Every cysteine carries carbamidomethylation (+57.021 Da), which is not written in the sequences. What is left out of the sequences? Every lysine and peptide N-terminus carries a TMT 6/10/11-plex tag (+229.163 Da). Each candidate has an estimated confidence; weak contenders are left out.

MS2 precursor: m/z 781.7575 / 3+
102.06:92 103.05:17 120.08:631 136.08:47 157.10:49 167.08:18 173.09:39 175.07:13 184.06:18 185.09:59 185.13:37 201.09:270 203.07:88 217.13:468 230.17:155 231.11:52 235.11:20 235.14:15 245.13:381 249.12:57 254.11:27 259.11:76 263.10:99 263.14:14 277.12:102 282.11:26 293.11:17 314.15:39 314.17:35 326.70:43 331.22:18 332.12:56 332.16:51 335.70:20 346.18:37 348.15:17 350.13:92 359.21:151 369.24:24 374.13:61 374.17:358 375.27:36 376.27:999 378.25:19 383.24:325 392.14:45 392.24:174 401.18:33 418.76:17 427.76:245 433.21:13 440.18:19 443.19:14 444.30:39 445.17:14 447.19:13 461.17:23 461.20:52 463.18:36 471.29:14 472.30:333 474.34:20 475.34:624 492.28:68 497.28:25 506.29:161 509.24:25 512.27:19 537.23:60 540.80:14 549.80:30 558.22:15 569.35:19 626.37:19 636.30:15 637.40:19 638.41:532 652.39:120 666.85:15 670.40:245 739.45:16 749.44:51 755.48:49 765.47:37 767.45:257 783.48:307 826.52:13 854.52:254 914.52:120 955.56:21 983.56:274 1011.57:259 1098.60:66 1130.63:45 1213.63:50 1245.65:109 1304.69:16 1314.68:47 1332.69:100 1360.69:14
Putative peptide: ELPTLAEFDSPFEYVK
Estimated confidence: firm, 99%
Molecular formula: C105[13C]8H169N19[15N]2O32
Bonds covered: 15 of 15
Source protein: dTDP-4-dehydrorhamnose 3,5-epimerase (rfbC, A0A6P1ZQ69)
Protein positions: 169-184
Precursor neutral mass: 2342.251 Da
Residues whose order the peaks leave open: none
Ions assigned:
- y1, 376.27
- Imm-F, 120.08
- y2, 475.34
- y3, 638.41
- PF-CO internal, 217.13
- PF internal, 245.13
- PFE internal, 374.17
- b2, 472.30
- b5, 783.48
- b7, 983.56
- AE internal, 201.09
- y6, 1011.57
- y4, 767.45
- b6, 854.52
- b4, 670.40
- y6++, 506.29
- tag ion, 230.17
- b1, 359.21
- b4-H2O, 652.39
- y5, 914.52
- b9, 1245.65
- EF internal, 277.12
- b10, 1332.69
- FD internal, 263.10
- FDS internal, 350.13
- Imm-E, 102.06
- DS internal, 203.07
- EF-H2O internal, 259.11
- y7, 1098.60
- EFD-H2O internal, 374.13
- PFEY internal, 537.23
- SP internal, 185.09
- EF-CO internal, 249.12
- FDS-H2O internal, 332.12
- SPFE internal, 461.20
- SPF internal, 332.16
- y4-H2O, 749.44
- y8, 1213.63
- SP-CO internal, 157.10
- a5, 755.48
- b10-H2O, 1314.68
- Imm-Y, 136.08
- b8, 1130.63
- EFD internal, 392.14
- SPF-H2O internal, 314.15
- a2, 444.30
- AE-CO internal, 173.09
- LA internal, 185.13
- b5-H2O, 765.47
- AEFD internal, 463.18
- LAE internal, 314.17
- y7++, 549.80
- y6-H2O++, 497.28
- a7, 955.56
- FD-CO internal, 235.11
- b3, 569.35
- FEY internal, 440.18
- PTLAE internal, 512.27
- a1, 331.22
- SP-H2O internal, 167.08
- AEF internal, 348.15
- EY internal, 293.11
- a10, 1304.69
- YV-CO internal, 235.14
- PFEYV internal, 636.30
- YV internal, 263.14
- y9, 1360.69
- y7-H2O++, 540.80
- DS-CO internal, 175.07
- FDSP internal, 447.19
- a6, 826.52

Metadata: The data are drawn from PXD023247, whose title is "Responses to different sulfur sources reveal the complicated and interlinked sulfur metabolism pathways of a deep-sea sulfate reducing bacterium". Organism(s): Oceanidesulfovibrio marinus. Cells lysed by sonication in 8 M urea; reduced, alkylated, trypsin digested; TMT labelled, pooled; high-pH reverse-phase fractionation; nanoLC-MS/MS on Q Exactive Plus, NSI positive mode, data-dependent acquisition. Recorded for this sample: run type: fraction series; strain: CS1; material: cells. The digestion used trypsin. Mass spectrometer Q Exactive Plus, fragmentation HCD.